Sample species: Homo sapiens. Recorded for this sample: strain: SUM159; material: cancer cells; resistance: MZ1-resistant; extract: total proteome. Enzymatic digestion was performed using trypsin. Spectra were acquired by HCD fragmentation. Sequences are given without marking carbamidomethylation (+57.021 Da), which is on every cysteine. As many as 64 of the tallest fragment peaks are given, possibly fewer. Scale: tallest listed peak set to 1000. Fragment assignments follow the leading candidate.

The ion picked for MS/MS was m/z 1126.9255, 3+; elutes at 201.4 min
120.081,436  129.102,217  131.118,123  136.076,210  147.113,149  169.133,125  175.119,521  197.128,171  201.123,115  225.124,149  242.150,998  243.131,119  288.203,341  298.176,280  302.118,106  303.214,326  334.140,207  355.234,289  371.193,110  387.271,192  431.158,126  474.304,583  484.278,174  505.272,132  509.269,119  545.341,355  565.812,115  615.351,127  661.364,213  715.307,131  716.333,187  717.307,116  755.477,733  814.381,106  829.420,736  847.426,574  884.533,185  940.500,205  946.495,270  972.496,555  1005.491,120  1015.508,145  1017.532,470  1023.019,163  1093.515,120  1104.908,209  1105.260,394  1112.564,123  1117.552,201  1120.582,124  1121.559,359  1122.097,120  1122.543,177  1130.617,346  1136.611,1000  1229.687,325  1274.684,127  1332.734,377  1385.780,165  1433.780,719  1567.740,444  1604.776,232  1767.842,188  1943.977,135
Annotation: 129.102: y1-18 | 136.076: imm. Y | 147.113: y1 | 298.176: int PVT | 303.214: y2 | 505.272: y4 | 509.269: y10^2 | 565.812: y11^2 | 615.351: y12^2 | 661.364: y6 | 716.333: b6-18 | 829.420: b7-18 | 847.426: b7 | 946.495: y9 | 1017.532: y10 | 1130.617: y11 | 1136.611: b10-18 | 1229.687: y12 | 1332.734: b12-18 | 1385.780: y14 | 1433.780: b13-18
Proposed peptide: Q[Deamidated]GLYDRLPPLPVTPGMEGAGVVIAVGEGVSDRK
Estimated confidence: very low, 35%
Lower-ranked matches: QGLYDRLPPLPVTPGMEGAGVVIAVGEGVSDRK picked at isotope +1 [very low, 30%]